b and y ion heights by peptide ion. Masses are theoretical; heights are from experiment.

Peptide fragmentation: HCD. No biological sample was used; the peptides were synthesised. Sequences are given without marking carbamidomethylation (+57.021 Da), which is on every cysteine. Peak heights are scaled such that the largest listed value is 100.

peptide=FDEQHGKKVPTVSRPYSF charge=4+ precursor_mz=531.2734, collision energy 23
peak 166.086 / 100 y1
peak 253.118 / 14 y2
peak 263.103 / 13 b2
peak 389.537 / 4 b10+++
peak 423.219 / 20 b11+++
peak 456.242 / 24 b12+++
peak 485.253 / 4 b13+++
peak 513.234 / 7 y4
peak 527.272 / 65 y9++
peak 535.275 / 14 b9++
peak 537.286 / 15 b14+++
peak 620.664 / 34 y16+++
peak 623.992 / 23 b16+++
peak 634.325 / 9 b11++
peak 653.002 / 100 b17+++
peak 659.006 / 85 y17+++
peak 756.367 / 22 y6

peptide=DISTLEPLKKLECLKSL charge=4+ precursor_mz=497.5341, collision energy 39
peak 132.102 / 100 y1
peak 219.134 / 39 y2
peak 229.118 / 49 b2
peak 347.229 / 29 y3
peak 443.604 / 20 y11+++
peak 460.313 / 6 y4
peak 495.786 / 5 y8++
peak 559.834 / 16 y9++
peak 616.376 / 12 y10++
peak 620.344 / 14 y5
peak 664.902 / 59 y11++
peak 729.423 / 10 y12++
peak 785.965 / 6 y13++
peak 862.470 / 17 y7
peak 990.565 / 14 y8

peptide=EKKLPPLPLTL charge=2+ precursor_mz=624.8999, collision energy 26
peak 132.102 / 4 y1
peak 233.150 / 58 y2
peak 258.145 / 5 b2
peak 346.234 / 2 y3
peak 386.240 / 13 b3
peak 403.760 / 3 b7++
peak 443.286 / 91 y4
peak 452.287 / 16 b8++
peak 499.324 / 67 b4
peak 508.829 / 27 b9++
peak 556.370 / 3 y5
peak 559.353 / 36 b10++
peak 560.379 / 10 y10++
peak 596.377 / 6 b5
peak 653.423 / 9 y6
peak 693.429 / 2 b6
peak 750.476 / 100 y7
peak 806.513 / 50 b7
peak 863.560 / 8 y8
peak 903.566 / 2 b8
peak 991.655 / 18 y9
peak 1016.650 / 25 b9
peak 1117.698 / 1 b10

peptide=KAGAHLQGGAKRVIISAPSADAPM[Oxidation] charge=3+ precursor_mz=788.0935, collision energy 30
peak 110.071 / 1 imm(H)
peak 166.053 / 9 y1
peak 263.106 / 100 y2
peak 328.198 / 2 b4
peak 334.143 / 7 y3
peak 465.257 / 2 b5
peak 578.341 / 2 b6
peak 694.418 / 2 b14++
peak 704.292 / 1 y7
peak 706.399 / 1 b7
peak 750.960 / 3 b15++
peak 794.476 / 2 b16++
peak 829.994 / 11 b17++
peak 878.521 / 1 b18++
peak 922.037 / 1 b19++
peak 957.555 / 4 b20++
peak 1015.069 / 20 b21++
peak 1050.587 / 56 b22++

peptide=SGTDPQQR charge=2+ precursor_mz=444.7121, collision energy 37
peak 145.061 / 12 b2
peak 175.119 / 28 y1
peak 246.108 / 3 b3
peak 264.648 / 15 y4++
peak 303.178 / 3 y2
peak 431.236 / 6 y3
peak 528.289 / 100 y4
peak 643.316 / 6 y5